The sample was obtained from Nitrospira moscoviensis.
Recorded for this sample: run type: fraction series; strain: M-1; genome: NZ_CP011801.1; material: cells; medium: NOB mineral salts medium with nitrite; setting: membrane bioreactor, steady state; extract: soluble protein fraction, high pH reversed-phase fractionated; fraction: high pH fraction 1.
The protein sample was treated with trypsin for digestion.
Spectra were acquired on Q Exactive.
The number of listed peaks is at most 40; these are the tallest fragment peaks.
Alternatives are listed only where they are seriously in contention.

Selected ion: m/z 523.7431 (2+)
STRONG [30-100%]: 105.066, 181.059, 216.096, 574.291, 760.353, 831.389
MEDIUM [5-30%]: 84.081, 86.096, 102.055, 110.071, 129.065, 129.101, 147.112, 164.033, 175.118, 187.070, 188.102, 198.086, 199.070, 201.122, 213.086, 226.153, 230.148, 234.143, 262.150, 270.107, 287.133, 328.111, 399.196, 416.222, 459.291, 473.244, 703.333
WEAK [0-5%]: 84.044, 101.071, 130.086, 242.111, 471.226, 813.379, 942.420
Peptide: SQAGETGPGSR
Assignment confidence: 99%
Runners-up: nothing close
Modifications: none
Formula: C40H67N15O18
Calculated mass: 1045.4789 Da
Explained intensity: 62%
Bonds covered: 8 of 10
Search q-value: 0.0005
Protein: Uncharacterized protein (NITMOv2_3622, A0A0K2GGQ1)
Location: 71-81
Taxon: Nitrospira moscoviensis
Observed mass: 1045.472 Da
Order not fixed by the main ion series: S1-Q2, P8-G9
Peaks accounted for: 84.04 -> imm(E-H2O), 101.07 -> imm(Q), 102.06 -> imm(E), 129.07 -> internal-AG, 175.12 -> y1, 187.07 -> internal-GE, 188.10 -> a2, 198.09 -> b2-H2O, 199.07 -> b2-NH3, 216.10 -> b2, 242.11 -> internal-PGS, 262.15 -> y2, 270.11 -> b3-NH3, 287.13 -> b3, 399.20 -> y4-NH3, 416.22 -> y4, 471.23 -> y10-H2O 2+, 473.24 -> y5, 574.29 -> y6, 703.33 -> y7, 760.35 -> y8, 813.38 -> y9-H2O, 831.39 -> y9, 942.42 -> y10-NH3